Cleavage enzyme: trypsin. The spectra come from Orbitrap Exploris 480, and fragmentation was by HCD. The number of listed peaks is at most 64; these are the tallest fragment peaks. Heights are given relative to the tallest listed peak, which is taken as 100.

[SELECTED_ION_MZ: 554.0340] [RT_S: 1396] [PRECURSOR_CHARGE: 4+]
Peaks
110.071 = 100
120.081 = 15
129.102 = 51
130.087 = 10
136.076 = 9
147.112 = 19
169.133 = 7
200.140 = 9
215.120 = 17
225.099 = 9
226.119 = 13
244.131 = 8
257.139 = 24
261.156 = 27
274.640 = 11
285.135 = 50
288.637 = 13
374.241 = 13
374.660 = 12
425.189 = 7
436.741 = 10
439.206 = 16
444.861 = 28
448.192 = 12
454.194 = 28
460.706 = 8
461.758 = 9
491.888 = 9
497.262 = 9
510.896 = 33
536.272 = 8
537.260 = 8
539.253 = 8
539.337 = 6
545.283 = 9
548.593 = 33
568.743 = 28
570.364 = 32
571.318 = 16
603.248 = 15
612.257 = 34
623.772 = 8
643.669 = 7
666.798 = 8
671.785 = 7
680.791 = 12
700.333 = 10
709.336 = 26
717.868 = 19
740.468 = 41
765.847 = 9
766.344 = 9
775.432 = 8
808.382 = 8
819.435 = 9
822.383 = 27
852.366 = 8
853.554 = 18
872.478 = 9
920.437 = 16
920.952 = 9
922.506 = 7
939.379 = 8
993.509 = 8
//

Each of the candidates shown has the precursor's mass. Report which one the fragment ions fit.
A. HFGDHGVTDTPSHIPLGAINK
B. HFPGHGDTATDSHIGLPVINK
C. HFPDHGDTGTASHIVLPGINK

HFPGHGDTATDSHIGLPVINK, listed as B.

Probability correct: 0.99
Annotation: immonium H (110.071) | immonium F (120.081) | y1-H2O (129.102) | y1-NH3 (130.087) | y1 (147.112) | internal SH (225.099) | y2-NH3 (244.131) | a2 (257.139) | y2 (261.156) | b2 (285.135) | b5^2 (288.637) | y3 (374.241) | b7^2 (374.660) | b8^2 (425.189) | b4 (439.206) | b13^3 (454.194) | b9^2 (460.706) | b14^3 (491.888) | b15^3 (510.896) | b16^3 (548.593) | b11^2 (568.743) | y5 (570.364) | b12-H2O^2 (603.248) | b12^2 (612.257) | y19^3 (643.669) | b13-H2O^2 (671.785) | b13^2 (680.791) | y7 (740.468) | b15^2 (765.847) | b15^2+i (766.344) | y16^2 (819.435) | b16^2 (822.383) | y8 (853.554) | b18^2 (920.437)